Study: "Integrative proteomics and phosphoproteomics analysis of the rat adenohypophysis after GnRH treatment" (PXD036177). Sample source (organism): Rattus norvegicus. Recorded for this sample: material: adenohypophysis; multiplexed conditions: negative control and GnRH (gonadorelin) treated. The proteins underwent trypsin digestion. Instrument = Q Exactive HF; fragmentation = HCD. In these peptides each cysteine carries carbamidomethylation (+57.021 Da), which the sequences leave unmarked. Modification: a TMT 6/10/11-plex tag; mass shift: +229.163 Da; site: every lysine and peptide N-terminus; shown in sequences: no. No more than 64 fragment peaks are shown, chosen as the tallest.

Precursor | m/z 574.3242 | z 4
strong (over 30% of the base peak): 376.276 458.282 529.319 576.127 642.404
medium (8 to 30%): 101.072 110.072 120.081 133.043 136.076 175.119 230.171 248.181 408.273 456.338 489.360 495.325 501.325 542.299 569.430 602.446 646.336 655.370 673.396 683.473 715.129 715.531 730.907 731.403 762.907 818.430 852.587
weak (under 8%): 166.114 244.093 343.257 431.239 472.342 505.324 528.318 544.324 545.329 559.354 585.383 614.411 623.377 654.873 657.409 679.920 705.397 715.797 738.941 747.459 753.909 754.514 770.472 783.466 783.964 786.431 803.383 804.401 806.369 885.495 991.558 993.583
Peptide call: LDALQDTGM(+15.99)N(+0.98)HHLLLK (prob. 95%)
Elemental formula: C95[13C]8H170N24[15N]2O30S; Calculated monoisotopic mass: 2293.2506 Da; Error: +7.4 ppm; Intensity explained: 58%; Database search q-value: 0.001; Source protein: Nucleobindin-2 (Nucb2, Q9JI85); Protein positions: 122-137; Species: Rattus norvegicus; Measured neutral mass: 2293.268 Da
Fragment ions: immonium Q (101.072); immonium H (110.072); intact tag (230.171); internal QD (244.093); b(1) (343.257); y(1) (376.276); b(2) (458.282); y(2) (489.360); y(6)^2+ (495.325); a(3) (501.325); b(3) (529.319); y(7)-NH3^2+ (544.324); y(3) (602.446); a(4) (614.411); b(4) (642.404); y(9)^2+ (654.873); y(9)^2+ isotope (655.370); y(10)-CH4SO^2+ (673.396); y(10)^2+ (705.397); y(4) (715.531); y(11)-CH4SO^2+ (730.907); y(11)-CH4SO^2+ isotope (731.403); y(11)-H2O^2+ (753.909); y(11)^2+ (762.907); b(5) (770.472); y(12)-NH3^2+ (818.430); y(5) (852.587); b(6) (885.495)